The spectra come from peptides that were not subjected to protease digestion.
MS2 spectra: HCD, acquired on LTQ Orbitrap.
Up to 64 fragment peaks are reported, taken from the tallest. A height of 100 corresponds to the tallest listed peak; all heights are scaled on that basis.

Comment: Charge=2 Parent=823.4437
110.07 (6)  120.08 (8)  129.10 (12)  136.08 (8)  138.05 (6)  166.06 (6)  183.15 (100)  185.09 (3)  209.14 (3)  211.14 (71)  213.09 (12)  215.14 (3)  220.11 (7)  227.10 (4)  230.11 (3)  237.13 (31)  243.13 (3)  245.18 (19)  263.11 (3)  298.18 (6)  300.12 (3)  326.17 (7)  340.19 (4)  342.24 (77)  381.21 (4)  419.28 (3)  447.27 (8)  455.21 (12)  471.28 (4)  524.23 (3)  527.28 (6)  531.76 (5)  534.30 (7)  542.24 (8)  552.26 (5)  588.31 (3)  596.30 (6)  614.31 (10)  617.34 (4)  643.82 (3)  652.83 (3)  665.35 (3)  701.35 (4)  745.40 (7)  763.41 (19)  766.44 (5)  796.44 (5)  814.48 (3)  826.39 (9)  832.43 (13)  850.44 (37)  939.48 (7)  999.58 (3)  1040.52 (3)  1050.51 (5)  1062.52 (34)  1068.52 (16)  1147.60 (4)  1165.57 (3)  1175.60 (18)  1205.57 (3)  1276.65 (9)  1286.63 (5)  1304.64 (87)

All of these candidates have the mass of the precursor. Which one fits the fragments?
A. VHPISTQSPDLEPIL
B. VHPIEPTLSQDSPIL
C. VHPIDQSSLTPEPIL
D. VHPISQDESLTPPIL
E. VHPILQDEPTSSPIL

A

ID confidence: secure
Peak identities: [(110.07, "Imm-H"), (183.15, "int. PI-CO"), (185.09, "int. SP"), (209.14, "a2"), (211.14, "int. PI"), (213.09, "int. PD"), (215.14, "int. LE-CO"), (227.10, "int. EP"), (230.11, "int. TQ"), (237.13, "b2"), (243.13, "int. LE"), (245.18, "y2"), (298.18, "int. PIS"), (300.12, "int. SPD"), (326.17, "int. PDL"), (340.19, "int. LEP"), (342.24, "y3"), (419.28, "a4"), (447.27, "b4"), (455.21, "int. PDLE"), (471.28, "y4"), (527.28, "int. PISTQ"), (531.76, "b10++"), (534.30, "b5"), (552.26, "int. PDLEP"), (588.31, "b11++"), (614.31, "int. PISTQS"), (617.34, "b6-H2O"), (643.82, "b12-H2O++"), (652.83, "b12++"), (665.35, "int. PDLEPI"), (701.35, "b13++"), (745.40, "b7-H2O"), (763.41, "b7"), (796.44, "y7"), (832.43, "b8-H2O"), (850.44, "b8"), (1062.52, "b10"), (1147.60, "a11"), (1175.60, "b11"), (1276.65, "a12"), (1286.63, "b12-H2O"), (1304.64, "b12")]